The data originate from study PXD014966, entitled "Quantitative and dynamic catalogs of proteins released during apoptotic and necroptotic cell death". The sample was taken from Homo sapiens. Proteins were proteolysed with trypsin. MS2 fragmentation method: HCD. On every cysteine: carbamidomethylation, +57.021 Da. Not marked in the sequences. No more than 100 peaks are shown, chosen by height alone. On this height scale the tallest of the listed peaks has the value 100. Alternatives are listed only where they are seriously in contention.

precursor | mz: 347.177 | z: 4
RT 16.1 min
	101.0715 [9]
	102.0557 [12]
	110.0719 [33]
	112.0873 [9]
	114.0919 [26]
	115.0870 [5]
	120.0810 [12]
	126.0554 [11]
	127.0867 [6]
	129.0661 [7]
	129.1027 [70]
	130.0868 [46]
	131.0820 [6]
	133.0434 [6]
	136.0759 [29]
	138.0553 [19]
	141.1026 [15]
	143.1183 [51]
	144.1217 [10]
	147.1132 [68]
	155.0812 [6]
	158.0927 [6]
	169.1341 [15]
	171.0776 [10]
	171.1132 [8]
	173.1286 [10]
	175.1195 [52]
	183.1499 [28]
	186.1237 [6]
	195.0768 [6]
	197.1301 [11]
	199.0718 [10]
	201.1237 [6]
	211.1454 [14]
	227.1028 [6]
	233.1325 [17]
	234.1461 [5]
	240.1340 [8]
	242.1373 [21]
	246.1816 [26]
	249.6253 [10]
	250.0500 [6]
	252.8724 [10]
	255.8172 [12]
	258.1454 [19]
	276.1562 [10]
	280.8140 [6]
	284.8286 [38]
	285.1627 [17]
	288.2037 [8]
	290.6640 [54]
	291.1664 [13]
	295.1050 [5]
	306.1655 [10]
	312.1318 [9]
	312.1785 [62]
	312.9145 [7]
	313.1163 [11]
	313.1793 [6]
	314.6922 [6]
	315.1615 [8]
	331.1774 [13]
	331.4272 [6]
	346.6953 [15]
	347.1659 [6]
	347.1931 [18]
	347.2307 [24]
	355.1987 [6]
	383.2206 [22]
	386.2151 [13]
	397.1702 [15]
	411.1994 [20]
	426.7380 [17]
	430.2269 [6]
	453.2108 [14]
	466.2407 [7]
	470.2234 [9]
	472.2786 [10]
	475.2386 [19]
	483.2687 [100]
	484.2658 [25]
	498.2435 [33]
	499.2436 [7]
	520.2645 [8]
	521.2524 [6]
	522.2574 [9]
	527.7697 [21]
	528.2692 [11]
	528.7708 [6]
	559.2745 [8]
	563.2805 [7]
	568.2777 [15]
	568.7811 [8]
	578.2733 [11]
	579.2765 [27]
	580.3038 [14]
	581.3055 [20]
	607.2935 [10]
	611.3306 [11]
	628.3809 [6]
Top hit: M[Oxidation]IASDSHRPEVK
Assignment confidence: almost certain, 99%
Modified residues: oxidation on M1
Elemental formula: C57H96N18O20S
Bond coverage: 8 of 11
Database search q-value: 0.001
Protein: Bcl-2-associated transcription factor 1 (BCLAF1, Q9NYF8)
Location: 537-548
Neutral mass: 1384.679 Da
Peak identities:
imm. E: 102.0557
imm. H: 110.0719
imm. R-NH3: 112.0873
y1-H2O: 129.1027
y1-NH3: 130.0868
y1: 147.1132
b2-CH4SO: 197.1301
a2: 233.1325
y2: 246.1816
y6+++: 255.8172
y7+++: 284.8286
y7+++ M+1: 285.1627
y5++: 314.6922
precursor-CH4SO++++: 331.1774
precursor-CH4SO++++ M+1: 331.4272
b4-CH4SO: 355.1987
y6++: 383.2206
y7++: 426.7380
b5-CH4SO: 470.2234
y4: 472.2786
y8-H2O++: 475.2386
int(HRPE): 520.2645
y9++: 527.7697
y9++ M+1: 528.2692
y9++ M+2: 528.7708
y10++: 563.2805
y5: 628.3809